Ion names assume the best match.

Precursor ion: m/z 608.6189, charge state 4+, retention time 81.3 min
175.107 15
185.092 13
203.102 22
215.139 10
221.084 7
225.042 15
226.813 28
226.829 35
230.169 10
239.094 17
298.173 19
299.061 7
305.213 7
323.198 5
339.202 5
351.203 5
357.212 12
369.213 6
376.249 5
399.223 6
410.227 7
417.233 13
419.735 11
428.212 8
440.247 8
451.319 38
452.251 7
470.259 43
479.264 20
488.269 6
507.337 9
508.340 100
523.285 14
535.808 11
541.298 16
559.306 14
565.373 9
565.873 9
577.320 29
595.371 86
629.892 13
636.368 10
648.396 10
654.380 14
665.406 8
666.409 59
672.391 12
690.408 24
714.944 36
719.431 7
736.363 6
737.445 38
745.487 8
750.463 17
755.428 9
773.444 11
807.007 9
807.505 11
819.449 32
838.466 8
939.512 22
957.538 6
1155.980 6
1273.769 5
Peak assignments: y1 at 451.319, y8(2+) at 565.373, y9(2+) at 629.892, y11(2+) at 714.944, y12(2+) at 750.463, y13(2+) at 807.007, b1 at 376.249, b3 at 577.320, b4 at 690.408, b5 at 819.449, b4-18 at 672.391, internal-NLEL at 470.259, intact tag at 305.213, y8(2+)+i at 565.873, y13(2+)+i at 807.505
Candidate sequences: {"(tmtpro)-ASNLELAGLEGIRPLAAK(tmtpro)": 0.99}
Modifications: a TMTpro tag on the N-terminus and a TMTpro tag on K18; Molecular formula: C96[13C]14H189N25[15N]4O31; Error: +0.4 ppm; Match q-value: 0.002; Precursor neutral mass: 2430.446 Da

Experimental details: Digestion of the proteins employed trypsin. Instrument for these spectra: Orbitrap Fusion Lumos.